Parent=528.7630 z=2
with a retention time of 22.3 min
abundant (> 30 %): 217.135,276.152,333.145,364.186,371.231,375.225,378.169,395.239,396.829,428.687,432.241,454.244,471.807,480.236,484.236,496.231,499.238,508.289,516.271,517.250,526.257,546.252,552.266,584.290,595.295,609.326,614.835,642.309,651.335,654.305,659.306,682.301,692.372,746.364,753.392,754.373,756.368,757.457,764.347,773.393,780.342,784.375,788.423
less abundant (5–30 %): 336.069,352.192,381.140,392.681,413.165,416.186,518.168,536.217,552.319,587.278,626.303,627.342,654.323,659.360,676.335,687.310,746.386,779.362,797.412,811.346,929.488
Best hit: HMINWVEK [90%]
Mods: none | Calculated monoisotopic mass: 1055.5222 Da | Precursor error: -10.2 ppm | Stretches of unproven order: H1-M2, I3-N4, E7-K8
What each peak is: y2 276.15 | y3 375.23 | y6 788.42 | b4 496.23 | b5 682.30 | b3-H2O 364.19 | b5-NH3 2+ 333.15 | b6-NH3 764.35

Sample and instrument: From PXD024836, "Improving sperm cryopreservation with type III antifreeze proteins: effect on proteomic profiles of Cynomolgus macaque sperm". Proteins were cut into peptides with trypsin. The instrument was timsTOF Pro.